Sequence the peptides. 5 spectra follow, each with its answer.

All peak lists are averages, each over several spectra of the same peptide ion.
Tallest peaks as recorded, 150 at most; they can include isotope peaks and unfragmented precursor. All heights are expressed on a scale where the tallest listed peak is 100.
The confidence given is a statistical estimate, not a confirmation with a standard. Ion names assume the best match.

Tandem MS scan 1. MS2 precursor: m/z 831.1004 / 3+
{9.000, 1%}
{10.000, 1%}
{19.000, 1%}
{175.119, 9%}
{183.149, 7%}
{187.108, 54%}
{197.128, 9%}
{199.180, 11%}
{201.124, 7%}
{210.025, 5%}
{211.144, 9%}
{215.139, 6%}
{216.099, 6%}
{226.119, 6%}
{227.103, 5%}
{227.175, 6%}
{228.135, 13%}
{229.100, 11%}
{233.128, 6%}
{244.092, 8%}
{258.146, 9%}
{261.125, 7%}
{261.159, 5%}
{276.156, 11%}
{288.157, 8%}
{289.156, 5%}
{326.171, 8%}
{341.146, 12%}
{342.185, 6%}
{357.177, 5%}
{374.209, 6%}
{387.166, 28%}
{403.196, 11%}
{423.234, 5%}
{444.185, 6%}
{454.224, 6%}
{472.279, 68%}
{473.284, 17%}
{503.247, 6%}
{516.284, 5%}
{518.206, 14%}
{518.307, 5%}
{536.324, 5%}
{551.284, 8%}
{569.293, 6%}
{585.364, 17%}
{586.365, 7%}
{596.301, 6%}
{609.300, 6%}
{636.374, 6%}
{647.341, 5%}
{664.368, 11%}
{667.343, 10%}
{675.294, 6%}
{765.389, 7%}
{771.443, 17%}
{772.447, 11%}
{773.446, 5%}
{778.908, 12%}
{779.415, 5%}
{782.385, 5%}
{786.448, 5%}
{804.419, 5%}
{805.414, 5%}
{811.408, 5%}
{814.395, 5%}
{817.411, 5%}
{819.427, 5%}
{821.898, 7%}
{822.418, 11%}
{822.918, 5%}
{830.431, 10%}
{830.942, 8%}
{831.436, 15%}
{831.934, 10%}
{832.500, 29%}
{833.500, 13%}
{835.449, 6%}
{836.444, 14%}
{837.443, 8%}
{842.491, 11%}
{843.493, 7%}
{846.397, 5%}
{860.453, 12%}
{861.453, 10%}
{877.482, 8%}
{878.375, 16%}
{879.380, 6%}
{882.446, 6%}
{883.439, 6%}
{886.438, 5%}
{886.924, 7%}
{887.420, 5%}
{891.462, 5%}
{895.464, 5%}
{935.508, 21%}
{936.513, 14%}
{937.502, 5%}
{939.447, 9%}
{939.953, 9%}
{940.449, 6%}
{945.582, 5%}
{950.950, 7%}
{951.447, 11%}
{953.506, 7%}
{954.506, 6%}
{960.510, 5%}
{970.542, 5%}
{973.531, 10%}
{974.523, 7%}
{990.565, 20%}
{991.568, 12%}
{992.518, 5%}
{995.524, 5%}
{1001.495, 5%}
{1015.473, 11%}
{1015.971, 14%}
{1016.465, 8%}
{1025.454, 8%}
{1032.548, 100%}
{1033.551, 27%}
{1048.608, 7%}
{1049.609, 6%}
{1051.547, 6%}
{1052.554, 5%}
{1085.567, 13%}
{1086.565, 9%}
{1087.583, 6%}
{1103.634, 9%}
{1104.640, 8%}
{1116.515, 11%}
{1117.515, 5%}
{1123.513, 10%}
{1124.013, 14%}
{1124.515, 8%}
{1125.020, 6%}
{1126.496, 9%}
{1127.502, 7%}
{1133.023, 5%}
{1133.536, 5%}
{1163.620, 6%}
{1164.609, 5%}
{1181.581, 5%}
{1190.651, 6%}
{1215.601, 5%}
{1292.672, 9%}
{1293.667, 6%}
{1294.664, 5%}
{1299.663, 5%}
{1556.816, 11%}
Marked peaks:
276.156	y2
472.279	y4
585.364	y5
771.443	y6
842.491	y7
1556.816	y13
778.908	y13(2+)
1085.567	y18(2+)
423.234	b4
536.324	b5
836.444	b7
935.508	b8
1048.608	b9
1163.620	b10
1292.672	b11
258.146	y2-18
228.135	y4-17(2+)
953.506	y8-18
518.307	b5-18
819.427	b7-17
516.284	b9-17(2+)
1001.495	b17-18(2+)
1164.609	b20-17(2+)
326.171	int PVE
387.166	int Q[Deamidated]AW
473.284	y4+i
586.365	y5+i
772.447	y6+i
773.446	y6+2i
779.415	y13(2+)+i
837.443	b7+i
843.493	y7+i
936.513	b8+i
937.502	b8+2i
954.506	y8-18+i
1049.609	b9+i
1293.667	b11+i
1294.664	b11+2i
Shortlist:
  AIHTLWNVLDELDQ[Deamidated]AWLPVEK, 99%
Bonds covered: 13 of 20; Protein: 2,3-bisphosphoglycerate-dependent phosphoglycerate mutase (gpmA, P62707); Residues: 63-83

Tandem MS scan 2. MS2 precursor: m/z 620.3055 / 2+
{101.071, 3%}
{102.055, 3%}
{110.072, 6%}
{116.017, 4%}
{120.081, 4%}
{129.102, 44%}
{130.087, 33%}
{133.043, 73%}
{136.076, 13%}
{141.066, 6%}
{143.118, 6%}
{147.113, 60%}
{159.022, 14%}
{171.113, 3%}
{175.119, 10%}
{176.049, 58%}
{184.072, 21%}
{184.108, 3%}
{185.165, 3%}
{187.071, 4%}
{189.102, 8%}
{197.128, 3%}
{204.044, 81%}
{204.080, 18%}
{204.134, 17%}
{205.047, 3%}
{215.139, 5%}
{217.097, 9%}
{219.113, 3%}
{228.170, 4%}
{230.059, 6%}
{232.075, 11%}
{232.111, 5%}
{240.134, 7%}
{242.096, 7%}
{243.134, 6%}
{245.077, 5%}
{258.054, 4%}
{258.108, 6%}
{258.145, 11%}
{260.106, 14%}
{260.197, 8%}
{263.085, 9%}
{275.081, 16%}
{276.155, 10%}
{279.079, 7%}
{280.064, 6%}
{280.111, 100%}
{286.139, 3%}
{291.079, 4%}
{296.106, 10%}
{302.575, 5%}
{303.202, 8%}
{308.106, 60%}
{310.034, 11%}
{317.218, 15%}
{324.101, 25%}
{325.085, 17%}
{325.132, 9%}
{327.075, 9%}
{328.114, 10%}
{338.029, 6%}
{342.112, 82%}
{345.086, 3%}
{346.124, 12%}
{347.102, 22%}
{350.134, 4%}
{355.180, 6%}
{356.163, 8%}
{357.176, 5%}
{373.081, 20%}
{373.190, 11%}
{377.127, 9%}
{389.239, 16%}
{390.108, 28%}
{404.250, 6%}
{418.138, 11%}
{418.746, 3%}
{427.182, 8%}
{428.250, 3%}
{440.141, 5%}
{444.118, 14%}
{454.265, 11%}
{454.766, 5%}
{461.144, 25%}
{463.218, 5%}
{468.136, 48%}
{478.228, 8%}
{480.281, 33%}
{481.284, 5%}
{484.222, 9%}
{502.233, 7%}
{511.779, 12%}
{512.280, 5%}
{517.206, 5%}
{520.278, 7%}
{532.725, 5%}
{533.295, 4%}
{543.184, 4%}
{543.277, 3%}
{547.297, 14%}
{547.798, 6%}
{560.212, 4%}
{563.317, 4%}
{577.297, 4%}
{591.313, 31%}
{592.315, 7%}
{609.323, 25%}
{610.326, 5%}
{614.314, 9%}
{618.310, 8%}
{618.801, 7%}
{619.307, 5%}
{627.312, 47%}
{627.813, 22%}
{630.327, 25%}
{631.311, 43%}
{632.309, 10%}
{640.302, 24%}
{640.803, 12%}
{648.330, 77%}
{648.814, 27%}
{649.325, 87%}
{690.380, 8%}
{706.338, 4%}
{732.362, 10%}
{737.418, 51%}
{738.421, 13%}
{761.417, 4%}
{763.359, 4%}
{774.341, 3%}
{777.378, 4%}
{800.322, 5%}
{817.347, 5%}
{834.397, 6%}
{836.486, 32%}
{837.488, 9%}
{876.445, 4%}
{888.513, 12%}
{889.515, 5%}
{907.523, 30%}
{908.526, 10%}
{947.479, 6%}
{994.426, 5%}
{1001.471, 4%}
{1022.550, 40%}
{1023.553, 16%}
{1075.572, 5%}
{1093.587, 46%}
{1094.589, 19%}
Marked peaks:
147.113	y1
260.197	y2
317.218	y3
480.281	y4
609.323	y5
737.418	y6
836.486	y7
418.746	y7(2+)
907.523	y8
454.265	y8(2+)
1022.550	y9
511.779	y9(2+)
1093.587	y10
547.297	y10(2+)
129.102	y1-18
130.087	y1-17
591.313	y5-18
1075.572	y10-18
258.108	int ADA
286.139	int DAV
350.134	int EYG
357.176	int ADAV
428.250	int AVKE
463.218	int EYGI
478.228	int KEYG
520.278	int VKEY
102.055	Imm-E
136.076	Imm-Y
454.766	y8(2+)+i
481.284	y4+i
512.280	y9(2+)+i
547.798	y10(2+)+i
592.315	y5-18+i
610.326	y5+i
738.421	y6+i
837.488	y7+i
908.526	y8+i
1023.553	y9+i
1094.589	y10+i
Shortlist:
  [Carbamyl]-CADAVKEYGIK, 99%
Bonds covered: 10 of 10; Protein: Small ribosomal subunit protein uS11 (rpsK, P0A7R9); Residues: 70-80

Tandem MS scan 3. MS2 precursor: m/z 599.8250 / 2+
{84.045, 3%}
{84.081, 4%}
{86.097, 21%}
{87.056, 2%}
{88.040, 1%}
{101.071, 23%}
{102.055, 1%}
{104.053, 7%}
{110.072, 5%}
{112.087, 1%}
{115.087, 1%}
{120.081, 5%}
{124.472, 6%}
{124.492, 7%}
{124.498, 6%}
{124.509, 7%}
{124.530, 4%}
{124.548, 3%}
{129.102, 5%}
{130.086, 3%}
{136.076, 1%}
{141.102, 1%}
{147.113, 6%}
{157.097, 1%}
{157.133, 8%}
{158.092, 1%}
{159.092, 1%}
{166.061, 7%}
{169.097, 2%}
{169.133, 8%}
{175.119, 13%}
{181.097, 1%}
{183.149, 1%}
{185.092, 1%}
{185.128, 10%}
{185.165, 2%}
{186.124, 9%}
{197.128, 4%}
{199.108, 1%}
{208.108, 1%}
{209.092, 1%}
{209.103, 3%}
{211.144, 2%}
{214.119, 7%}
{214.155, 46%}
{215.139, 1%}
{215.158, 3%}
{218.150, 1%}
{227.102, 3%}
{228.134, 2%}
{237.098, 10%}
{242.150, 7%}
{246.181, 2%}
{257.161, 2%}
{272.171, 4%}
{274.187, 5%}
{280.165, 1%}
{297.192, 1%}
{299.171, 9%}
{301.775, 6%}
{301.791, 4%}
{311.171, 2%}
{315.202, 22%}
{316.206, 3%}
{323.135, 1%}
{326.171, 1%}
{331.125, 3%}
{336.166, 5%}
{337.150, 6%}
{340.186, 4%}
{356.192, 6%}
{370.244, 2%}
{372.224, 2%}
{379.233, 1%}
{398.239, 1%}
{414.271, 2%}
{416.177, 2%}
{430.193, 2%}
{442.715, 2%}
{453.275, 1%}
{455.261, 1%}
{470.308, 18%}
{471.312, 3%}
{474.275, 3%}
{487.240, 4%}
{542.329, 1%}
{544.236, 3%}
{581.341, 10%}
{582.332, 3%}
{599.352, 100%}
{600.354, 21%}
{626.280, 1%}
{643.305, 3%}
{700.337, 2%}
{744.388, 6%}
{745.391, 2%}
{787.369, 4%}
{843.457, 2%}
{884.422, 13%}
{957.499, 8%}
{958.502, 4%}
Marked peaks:
147.113	y1
218.150	y2
315.202	y3
414.271	y4
542.329	y5
744.388	y7
843.457	y8
957.499	y9
242.150	b2
356.192	b3
455.261	b4
129.102	y1-18
130.086	y1-17
297.192	y3-18
101.071	a1
214.155	a2
331.125	int SDQ
416.177	int NVSD
430.193	int VSDQ
84.045	Imm-Q-17
84.081	Imm-K-17
86.097	Imm-L/I
87.056	Imm-N
88.040	Imm-D
215.158	a2+i
316.206	y3+i
745.391	y7+i
958.502	y9+i
Shortlist:
  [Carbamidomethyl]-AINVSDQVPAK, 99%
Bonds covered: 8 of 10; Protein: Bifunctional chorismate mutase/prephenate dehydratase (pheA, P0A9J8); Residues: 287-297

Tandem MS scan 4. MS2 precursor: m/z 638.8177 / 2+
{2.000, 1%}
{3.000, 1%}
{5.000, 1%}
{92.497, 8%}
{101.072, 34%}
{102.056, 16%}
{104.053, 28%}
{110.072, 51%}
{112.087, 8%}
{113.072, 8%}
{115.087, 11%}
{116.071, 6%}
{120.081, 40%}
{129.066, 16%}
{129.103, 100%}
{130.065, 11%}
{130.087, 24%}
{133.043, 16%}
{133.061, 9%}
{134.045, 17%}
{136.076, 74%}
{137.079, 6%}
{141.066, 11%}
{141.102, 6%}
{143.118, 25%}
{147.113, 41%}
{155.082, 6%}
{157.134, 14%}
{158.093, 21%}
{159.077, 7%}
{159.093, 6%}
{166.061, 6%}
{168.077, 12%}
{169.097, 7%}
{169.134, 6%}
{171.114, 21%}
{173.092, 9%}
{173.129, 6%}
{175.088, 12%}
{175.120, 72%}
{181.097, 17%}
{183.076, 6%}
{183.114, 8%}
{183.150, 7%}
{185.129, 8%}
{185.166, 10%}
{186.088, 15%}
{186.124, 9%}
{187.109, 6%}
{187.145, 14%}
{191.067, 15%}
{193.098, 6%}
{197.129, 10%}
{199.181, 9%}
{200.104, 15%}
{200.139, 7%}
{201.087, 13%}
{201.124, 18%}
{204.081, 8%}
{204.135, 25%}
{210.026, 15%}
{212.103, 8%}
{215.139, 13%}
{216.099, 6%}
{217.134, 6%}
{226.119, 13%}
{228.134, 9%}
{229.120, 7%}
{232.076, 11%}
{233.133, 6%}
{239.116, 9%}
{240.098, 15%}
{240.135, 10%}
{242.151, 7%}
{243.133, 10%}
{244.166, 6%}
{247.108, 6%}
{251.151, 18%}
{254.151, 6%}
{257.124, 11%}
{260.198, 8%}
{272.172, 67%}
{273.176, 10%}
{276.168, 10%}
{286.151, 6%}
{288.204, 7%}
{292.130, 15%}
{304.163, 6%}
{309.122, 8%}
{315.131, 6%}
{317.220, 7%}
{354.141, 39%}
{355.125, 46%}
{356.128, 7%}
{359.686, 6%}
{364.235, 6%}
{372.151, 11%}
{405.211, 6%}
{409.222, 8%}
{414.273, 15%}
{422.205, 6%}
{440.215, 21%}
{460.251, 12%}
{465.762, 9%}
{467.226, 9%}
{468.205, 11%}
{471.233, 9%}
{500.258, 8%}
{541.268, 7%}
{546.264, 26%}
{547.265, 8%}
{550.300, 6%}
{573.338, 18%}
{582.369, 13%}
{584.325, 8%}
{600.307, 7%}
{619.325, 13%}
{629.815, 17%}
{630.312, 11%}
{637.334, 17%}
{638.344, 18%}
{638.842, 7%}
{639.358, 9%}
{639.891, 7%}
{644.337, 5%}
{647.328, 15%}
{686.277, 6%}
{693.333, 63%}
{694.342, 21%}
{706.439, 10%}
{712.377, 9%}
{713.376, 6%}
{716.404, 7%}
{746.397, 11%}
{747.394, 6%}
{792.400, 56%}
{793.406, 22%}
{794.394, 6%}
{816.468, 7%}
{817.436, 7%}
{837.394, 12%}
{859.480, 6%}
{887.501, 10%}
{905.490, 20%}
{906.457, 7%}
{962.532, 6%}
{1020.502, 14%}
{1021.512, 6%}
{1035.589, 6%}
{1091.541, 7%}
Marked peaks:
175.120	y1
546.264	y5
693.333	y6
792.400	y7
905.490	y8
1020.502	y9
1091.541	y10
186.088	b2
257.124	b3
372.151	b4
286.151	y2-17
471.233	y4-18
168.077	b2-18
239.116	b3-18
240.098	b3-17
354.141	b4-18
355.125	b4-17
467.226	b5-18
468.205	b5-17
101.072	a1
158.093	a2
629.815	p-18(2+)
304.163	int VFG
315.131	int S[Formyl]AQ
112.087	Imm-R-17
120.081	Imm-F
159.093	a2+i
356.128	b4-17+i
547.265	y5+i
630.312	p-18(2+)+i
694.342	y6+i
793.406	y7+i
1021.512	y9+i
Shortlist:
  QGADIVFGS[Formyl]AQR, 99%
Bonds covered: 7 of 11; Protein: Glycine dehydrogenase (decarboxylating) (gcvP, P33195); Residues: 261-272

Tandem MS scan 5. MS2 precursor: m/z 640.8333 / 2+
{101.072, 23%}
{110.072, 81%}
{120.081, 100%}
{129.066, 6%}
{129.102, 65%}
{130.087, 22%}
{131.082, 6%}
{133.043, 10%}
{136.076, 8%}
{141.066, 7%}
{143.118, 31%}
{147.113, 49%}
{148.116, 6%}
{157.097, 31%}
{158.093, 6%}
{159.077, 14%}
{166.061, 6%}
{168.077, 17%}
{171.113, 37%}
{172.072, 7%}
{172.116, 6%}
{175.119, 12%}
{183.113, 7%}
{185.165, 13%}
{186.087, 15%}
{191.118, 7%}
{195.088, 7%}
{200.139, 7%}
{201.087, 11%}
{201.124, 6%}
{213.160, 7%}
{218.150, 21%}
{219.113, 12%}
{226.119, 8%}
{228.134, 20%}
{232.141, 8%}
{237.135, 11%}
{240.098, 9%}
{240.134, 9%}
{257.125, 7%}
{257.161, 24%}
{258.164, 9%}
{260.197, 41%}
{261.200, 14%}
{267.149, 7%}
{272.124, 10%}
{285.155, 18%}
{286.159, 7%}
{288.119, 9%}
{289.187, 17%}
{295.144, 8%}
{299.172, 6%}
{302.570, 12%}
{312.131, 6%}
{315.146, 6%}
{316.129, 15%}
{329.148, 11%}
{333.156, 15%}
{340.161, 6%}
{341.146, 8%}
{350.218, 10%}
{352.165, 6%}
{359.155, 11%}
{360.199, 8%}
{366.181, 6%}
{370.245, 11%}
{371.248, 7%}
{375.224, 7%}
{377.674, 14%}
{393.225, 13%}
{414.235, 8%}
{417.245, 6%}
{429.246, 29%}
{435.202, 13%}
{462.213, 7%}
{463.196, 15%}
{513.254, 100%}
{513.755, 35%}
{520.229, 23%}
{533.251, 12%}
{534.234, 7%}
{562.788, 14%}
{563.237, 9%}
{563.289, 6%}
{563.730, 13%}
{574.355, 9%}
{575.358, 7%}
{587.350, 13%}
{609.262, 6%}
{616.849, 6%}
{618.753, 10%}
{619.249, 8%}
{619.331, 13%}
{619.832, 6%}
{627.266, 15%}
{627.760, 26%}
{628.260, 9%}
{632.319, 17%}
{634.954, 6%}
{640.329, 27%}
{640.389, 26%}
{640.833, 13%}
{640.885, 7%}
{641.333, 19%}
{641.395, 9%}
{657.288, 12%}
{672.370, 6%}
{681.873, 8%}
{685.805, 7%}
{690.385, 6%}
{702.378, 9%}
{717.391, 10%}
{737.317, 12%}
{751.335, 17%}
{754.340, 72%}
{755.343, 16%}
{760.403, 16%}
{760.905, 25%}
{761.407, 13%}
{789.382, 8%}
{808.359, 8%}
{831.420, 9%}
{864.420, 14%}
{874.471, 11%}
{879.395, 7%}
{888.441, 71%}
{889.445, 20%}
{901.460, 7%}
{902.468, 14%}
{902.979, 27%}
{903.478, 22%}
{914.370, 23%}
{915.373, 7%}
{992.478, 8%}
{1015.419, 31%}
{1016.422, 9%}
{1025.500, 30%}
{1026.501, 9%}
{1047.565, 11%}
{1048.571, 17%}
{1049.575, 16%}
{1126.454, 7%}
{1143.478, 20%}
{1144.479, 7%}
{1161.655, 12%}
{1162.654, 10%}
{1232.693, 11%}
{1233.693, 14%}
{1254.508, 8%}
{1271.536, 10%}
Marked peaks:
147.113	y1
218.150	y2
289.187	y3
417.245	y4
587.350	y6
702.378	y7
831.420	y8
888.441	y9
1025.500	y10
513.254	y10(2+)
562.788	y11(2+)
157.097	b1
393.225	b3
751.335	b7
864.420	b8
992.478	b9
130.087	y1-17
200.139	y2-18
201.124	y2-17
129.102	a1
632.319	p-17(2+)
640.833	p(2+)
299.172	int GLQ
101.072	Imm-Q
110.072	Imm-H
148.116	y1+i
513.755	y10(2+)+i
563.289	y11(2+)+i
641.333	p(2+)+i
889.445	y9+i
1026.501	y10+i
Shortlist:
  [Carbamyl]-LVHGEDGLQAAK, 99%
Bonds covered: 11 of 11

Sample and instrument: Sample origin: Escherichia coli. How were the ions fragmented? By HCD.